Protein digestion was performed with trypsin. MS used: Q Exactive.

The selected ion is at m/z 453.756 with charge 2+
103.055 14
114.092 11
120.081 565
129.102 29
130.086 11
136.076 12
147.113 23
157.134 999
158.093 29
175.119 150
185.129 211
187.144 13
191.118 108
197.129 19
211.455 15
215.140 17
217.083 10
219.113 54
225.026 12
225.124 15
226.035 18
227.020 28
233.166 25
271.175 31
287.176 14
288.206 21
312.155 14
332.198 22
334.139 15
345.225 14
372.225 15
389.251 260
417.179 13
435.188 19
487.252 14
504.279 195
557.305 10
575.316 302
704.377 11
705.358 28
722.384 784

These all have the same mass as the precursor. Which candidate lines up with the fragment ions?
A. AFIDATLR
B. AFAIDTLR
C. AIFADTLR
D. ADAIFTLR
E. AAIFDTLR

Choice C (AIFADTLR).

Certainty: 0.99
Fragment matches: a2 = 157.134, y6 = 722.384, F immonium = 120.081, y5 = 575.316, y3 = 389.251, b2 = 185.129, y4 = 504.279, y1 = 175.119, int(FA-CO) = 191.118, int(FA) = 219.113, y2-NH3 = 271.175, y1-NH3 = 158.093, y6-NH3 = 705.358, b3 = 332.198, y2 = 288.206, int(FADT) = 435.188, int(TL-H2O) = 197.129, int(TL) = 215.140, int(FAD) = 334.139, y3-NH3 = 372.225, y4-NH3 = 487.252, int(TL-CO) = 187.144, y6-H2O = 704.377, y5-H2O = 557.305, int(DT) = 217.083